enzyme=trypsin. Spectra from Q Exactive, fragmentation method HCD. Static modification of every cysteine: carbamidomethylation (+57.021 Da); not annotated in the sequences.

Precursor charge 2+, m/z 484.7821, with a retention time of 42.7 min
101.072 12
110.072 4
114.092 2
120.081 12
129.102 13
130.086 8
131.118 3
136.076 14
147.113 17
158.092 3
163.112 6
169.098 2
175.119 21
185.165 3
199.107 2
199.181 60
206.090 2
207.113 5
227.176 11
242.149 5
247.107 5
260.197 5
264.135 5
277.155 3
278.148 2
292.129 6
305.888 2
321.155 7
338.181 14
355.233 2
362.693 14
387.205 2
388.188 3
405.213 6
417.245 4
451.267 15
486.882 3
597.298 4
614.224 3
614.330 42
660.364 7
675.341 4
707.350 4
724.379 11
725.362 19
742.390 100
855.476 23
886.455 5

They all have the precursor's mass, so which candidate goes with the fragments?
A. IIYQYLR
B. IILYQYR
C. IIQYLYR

C fits best. Matches among the b and y ions: 5 for A, 5 for B and 8 for C.

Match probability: 0.99
Peak assignments:
101.072	imm Q
136.076	imm Y
158.092	y1-NH3
175.119	y1
199.181	a2
227.176	b2
242.149	internal-IQ
264.135	internal-QY-CO
277.155	internal-YL
292.129	internal-QY
321.155	y2-NH3
338.181	y2
355.233	b3
405.213	internal-IQY
451.267	y3
614.330	y4
725.362	y5-NH3
742.390	y5
855.476	y6